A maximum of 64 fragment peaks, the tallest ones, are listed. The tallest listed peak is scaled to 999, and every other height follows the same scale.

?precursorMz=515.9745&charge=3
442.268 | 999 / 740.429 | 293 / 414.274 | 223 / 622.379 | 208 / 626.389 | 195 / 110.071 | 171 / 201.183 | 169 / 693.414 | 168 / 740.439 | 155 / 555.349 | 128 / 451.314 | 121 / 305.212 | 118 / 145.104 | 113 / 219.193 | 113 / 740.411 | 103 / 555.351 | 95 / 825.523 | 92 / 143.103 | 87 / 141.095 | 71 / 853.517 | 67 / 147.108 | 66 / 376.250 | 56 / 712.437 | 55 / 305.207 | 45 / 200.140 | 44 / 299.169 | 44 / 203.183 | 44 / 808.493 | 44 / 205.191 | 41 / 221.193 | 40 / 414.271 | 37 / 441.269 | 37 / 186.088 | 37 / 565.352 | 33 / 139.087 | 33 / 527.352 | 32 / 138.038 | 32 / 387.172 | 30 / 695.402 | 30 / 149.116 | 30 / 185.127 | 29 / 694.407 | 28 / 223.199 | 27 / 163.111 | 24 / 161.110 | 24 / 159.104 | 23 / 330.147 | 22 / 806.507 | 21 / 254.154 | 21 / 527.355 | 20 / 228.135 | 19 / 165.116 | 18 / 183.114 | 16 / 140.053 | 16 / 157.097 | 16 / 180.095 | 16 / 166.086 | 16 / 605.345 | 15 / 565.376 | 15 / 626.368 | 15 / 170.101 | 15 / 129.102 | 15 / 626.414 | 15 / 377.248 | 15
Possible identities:
- [iTRAQ8plex]-HIANIAGNK[iTRAQ8plex] (prob. 50%)
- [iTRAQ8plex]-HIANLAGNK[iTRAQ8plex] (prob. 50%)
These differ only by I and L, which have the same mass.
Observed mass: 1544.902 Da
Fragment annotation (best match):
110.071: Imm-H
185.127: int IA
186.088: int AN
200.140: int NI-CO
228.135: int NI
299.169: int IAN
305.212: cleaved tag
414.274: a1
442.268: b1
451.314: y1
527.355: a2
555.351: b2
565.352: y2
605.345: y3-NH3
622.379: y3
626.389: b3
693.414: y4
712.437: a4
740.439: b4
806.507: y5
825.523: a5
853.517: b5

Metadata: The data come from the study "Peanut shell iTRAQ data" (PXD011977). Biological source: Arachis hypogaea. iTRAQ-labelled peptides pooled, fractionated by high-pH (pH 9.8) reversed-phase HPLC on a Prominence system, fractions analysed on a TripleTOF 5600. The protein sample was treated with trypsin for digestion. Tandem mass spectra were obtained on TripleTOF 5600.